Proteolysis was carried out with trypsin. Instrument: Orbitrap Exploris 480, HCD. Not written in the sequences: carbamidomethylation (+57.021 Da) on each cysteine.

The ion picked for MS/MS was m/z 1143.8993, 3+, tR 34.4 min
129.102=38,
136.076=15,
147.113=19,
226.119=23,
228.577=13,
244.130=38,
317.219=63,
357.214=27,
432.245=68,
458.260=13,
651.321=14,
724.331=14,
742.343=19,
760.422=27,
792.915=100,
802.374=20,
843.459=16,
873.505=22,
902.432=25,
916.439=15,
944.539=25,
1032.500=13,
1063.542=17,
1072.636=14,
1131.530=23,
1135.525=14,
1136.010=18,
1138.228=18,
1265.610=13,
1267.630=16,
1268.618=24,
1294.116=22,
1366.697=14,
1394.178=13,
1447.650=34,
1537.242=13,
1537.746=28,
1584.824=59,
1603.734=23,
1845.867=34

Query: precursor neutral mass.
Using (m/z − 1.00728) × 3, the mass is 3428.676 Da.

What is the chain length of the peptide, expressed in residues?
The peptide has 32 residues.

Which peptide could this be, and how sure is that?
DKITGQSLGYGFVNYSDPNDADKAINTLN[Deamidated]GLK [99%]

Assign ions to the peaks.
147.11 (y1), 317.22 (y3), 432.25 (y4), 760.42 (y7), 873.51 (y8), 944.54 (y9), 1072.64 (y10), 1584.82 (y15), 792.92 (y15^2), 1032.50 (y19^2), 1265.61 (y23^2), 1294.12 (y24^2), 1394.18 (y26^2), 1537.24 (y29^2), 244.13 (b2), 357.21 (b3), 458.26 (b4), 843.46 (b8), 1063.54 (b10), 1267.63 (b12), 1366.70 (b13), 1845.87 (b17), 129.10 (y1-18), 226.12 (b2-18), 1138.23 (prec-17^3), 136.08 (Imm-Y), 1537.75 (y29^2+i)

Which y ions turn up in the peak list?
y1, y3, y4, y7, y8, y9, y10, y15, y19, y23, y24, y26 and y29.

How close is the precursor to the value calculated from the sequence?
The theoretical value, m/z 1143.8985, yields a relative error of +0.7 ppm.